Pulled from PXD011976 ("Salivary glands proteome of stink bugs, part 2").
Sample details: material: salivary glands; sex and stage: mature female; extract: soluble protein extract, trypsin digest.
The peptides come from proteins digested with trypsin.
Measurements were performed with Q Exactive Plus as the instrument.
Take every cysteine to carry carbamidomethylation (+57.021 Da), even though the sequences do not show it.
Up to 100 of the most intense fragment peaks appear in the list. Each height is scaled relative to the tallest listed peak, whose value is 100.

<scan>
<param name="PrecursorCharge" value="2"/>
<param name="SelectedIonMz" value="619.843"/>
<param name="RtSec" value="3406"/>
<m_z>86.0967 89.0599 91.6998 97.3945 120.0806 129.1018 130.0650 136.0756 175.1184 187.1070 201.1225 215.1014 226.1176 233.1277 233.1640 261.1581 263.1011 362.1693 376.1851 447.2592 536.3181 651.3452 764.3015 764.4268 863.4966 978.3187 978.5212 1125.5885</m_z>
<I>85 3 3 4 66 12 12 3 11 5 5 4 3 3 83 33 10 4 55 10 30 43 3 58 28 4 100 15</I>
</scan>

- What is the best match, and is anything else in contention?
  LFDVIDTFIR - confident

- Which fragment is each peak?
  175.12 y1+; 536.32 y4+; 651.35 y5+; 764.43 y6+; 863.50 y7+; 978.52 y8+; 1125.59 y9+; 261.16 b2+; 376.19 b3+; 233.16 a2+; 187.11 internal DV-CO; 215.10 internal DV; 263.10 internal FD; 362.17 internal FDV; 86.10 immonium L/I; 120.08 immonium F

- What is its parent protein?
  Translation initiation factor eIF2B subunit delta (NEZAVI_LOCUS14254, A0A9P0MXQ4), residues 547 to 556.

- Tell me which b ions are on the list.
  b2 and b3.

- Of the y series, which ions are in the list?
  y1, y4, y5, y6, y7, y8 and y9.

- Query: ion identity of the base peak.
  m/z 978.5212, ion y8+, the last 8 residues (DVIDTFIR), charge 1+.